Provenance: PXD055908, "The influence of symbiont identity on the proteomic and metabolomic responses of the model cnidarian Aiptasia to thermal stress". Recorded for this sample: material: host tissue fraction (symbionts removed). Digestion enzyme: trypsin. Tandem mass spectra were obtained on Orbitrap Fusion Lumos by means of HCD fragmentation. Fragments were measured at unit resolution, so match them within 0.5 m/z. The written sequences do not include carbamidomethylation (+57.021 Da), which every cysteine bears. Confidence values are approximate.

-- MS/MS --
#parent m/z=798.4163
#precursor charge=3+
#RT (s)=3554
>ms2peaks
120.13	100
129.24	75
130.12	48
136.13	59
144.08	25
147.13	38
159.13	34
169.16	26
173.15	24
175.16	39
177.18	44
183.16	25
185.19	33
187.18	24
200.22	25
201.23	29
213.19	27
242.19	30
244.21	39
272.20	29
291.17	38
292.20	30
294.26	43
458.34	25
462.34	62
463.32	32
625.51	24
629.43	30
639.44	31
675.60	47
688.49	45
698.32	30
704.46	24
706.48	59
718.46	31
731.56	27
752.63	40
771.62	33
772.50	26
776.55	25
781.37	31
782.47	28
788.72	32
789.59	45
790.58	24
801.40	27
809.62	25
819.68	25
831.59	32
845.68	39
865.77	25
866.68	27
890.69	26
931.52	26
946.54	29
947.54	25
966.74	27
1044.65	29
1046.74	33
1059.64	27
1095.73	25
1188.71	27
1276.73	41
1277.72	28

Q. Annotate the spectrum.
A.
- F immonium, 120.13
- y1-H2O, 129.24
- y1, 147.13
- a2, 159.13
- b2-H2O, 169.16
- y3^2, 183.16
- b2, 187.18
- b4^2, 200.22
- y2, 294.26
- y4, 462.34
- b12^2, 675.60
- y18^3, 698.32
- y6, 704.46
- b14^2, 788.72
- y14^2, 819.68
- b15^2, 845.68
- y8, 931.52
- b17^2, 966.74
- y9, 1044.65
- y18^2, 1046.74

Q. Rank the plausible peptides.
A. VSDPNKDIVEHDLNILEPAFK (confidence 0.99)

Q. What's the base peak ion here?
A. The ion F immonium accounts for m/z 120.13: the immonium ion of phenylalanine.

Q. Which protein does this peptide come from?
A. Calponin-homology (CH) domain-containing protein (A0A913XYH0), residues 1353 to 1373 (other genes whose proteins hold it: 2).